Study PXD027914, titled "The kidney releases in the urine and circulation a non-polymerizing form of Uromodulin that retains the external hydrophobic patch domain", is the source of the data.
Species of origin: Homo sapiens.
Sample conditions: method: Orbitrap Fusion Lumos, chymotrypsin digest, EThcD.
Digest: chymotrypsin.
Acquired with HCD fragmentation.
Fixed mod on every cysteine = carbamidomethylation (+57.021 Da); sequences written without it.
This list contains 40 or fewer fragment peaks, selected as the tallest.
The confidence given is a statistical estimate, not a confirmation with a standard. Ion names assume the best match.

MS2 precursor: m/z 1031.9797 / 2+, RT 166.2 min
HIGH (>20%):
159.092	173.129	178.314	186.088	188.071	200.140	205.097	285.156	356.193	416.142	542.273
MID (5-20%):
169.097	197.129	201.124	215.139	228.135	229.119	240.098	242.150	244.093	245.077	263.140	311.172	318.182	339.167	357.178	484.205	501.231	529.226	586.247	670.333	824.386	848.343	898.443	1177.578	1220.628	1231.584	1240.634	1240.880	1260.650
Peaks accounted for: 285.156 b3; 356.193 b4; 186.088 b2; 205.097 y1; 416.142 int(DENG); 159.092 W immonium; 542.273 b5; 318.182 y2; 1231.584 b11; 670.333 b6; 339.167 b4-NH3; 898.443 b8; 357.178 int(QDI)
Peptide call: ANVAWQDIDFAVDENGLW
Confidence in the match: very high
PTMs: none
Formula: C94H131N23O30
Precursor mass error: +0.8 ppm
Matched intensity: 39%
Bond coverage: 9 of 17
Species: Homo sapiens
Neutral mass: 2061.945 Da
Order not fixed by the main ion series: A1-N2, D7-I8, D9-A11, V12-G16